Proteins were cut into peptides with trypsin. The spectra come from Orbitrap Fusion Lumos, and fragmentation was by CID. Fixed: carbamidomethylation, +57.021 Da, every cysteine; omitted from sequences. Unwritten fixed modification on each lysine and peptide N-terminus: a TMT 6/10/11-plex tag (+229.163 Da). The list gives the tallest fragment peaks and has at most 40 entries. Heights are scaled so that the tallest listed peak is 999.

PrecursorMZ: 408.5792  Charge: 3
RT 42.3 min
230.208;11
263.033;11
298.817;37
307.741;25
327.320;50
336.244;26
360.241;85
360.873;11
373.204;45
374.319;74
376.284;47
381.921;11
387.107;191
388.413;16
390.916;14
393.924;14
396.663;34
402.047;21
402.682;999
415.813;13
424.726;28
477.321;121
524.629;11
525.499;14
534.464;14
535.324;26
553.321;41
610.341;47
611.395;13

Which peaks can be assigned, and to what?
ion	m/z
y2	477.32
b3	553.32
b4	610.34
b6++	424.73

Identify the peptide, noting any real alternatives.
HSVGHTK
Confidence: 0.99

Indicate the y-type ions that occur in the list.
y2.

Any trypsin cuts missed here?
Missed cleavages: none.